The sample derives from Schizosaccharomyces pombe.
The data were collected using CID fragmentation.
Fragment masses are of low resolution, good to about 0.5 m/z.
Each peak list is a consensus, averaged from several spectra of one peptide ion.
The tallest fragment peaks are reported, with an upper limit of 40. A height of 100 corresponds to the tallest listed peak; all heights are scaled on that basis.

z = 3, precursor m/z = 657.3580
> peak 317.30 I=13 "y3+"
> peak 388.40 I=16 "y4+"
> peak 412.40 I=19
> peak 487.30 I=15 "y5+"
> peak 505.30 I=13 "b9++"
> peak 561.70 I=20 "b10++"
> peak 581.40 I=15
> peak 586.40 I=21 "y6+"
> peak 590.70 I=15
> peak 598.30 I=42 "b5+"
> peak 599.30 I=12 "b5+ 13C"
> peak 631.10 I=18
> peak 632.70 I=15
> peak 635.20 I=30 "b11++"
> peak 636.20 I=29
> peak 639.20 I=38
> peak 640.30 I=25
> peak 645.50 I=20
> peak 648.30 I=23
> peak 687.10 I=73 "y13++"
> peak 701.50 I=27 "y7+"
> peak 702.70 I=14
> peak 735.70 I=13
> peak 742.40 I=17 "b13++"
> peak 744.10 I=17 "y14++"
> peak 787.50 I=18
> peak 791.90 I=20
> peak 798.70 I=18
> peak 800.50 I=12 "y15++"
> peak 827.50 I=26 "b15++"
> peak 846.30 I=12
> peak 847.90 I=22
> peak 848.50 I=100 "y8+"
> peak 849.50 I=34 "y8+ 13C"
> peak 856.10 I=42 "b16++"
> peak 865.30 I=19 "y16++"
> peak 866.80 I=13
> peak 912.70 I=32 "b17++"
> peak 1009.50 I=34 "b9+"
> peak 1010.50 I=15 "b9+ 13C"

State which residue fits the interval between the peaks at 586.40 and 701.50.
A gap of 115.10 fits aspartate (D), residue mass 115.03.

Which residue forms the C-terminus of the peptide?
It is lysine (K).

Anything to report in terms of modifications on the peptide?
The answer is no.

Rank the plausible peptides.
LQELNPQADIFDVVAGLK, probability 99%

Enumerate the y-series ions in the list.
y3, y4, y5, y6, y7, y8, y13, y14, y15 and y16.

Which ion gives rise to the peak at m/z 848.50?
That's y8+ at m/z 848.50, in other words the last 8 residues (FDVVAGLK), charge 1+.

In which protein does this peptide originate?
Adenylyltransferase and sulfurtransferase uba4 (uba4, Q09810), residues 371 to 388.